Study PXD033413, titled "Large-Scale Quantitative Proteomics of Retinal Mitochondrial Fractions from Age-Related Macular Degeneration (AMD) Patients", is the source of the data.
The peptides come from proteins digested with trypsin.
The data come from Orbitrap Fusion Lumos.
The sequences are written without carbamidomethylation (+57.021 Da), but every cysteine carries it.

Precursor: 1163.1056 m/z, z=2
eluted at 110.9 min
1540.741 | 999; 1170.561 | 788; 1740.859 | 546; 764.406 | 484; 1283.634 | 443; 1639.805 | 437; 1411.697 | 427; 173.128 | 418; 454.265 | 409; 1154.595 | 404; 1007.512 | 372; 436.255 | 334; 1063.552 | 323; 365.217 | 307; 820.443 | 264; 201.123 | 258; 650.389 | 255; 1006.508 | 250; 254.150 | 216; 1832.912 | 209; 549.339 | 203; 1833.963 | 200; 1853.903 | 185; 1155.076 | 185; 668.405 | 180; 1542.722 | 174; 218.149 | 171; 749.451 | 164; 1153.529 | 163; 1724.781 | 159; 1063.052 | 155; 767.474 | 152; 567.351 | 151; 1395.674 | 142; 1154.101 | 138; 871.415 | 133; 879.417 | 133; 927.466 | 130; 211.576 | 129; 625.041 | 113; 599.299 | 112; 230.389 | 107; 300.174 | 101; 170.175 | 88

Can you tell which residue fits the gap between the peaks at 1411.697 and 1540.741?
A difference of 129.044 is observed; it matches glutamate (E), residue mass 129.043.

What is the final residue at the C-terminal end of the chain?
Lysine, K.

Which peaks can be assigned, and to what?
1540.741  y12
1170.561  y9
1740.859  y14
764.406  y6
1283.634  y10
1639.805  y13
1411.697  y11
173.128  a2
454.265  b5-H2O
1154.595  precursor-NH3++
1063.552  y18++ M+1
365.217  y3
201.123  b2
1006.508  y17++
1832.912  b16
1853.903  y15
668.405  b7-H2O
218.149  y2
1153.529  y9-NH3
1063.052  y18++
767.474  b8-H2O
567.351  b6-H2O
1154.101  precursor-H2O++
879.417  y7
927.466  y15++

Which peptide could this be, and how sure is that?
SILGTLTVEQIYQDRDQFAK
Confidence: high

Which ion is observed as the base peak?
Ion: y12. m/z: 1540.741. Corresponds to the last 12 residues (EQIYQDRDQFAK), charge 1+.

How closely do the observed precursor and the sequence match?
That is an error of -2.0 ppm, since the calculated m/z is 1163.1079.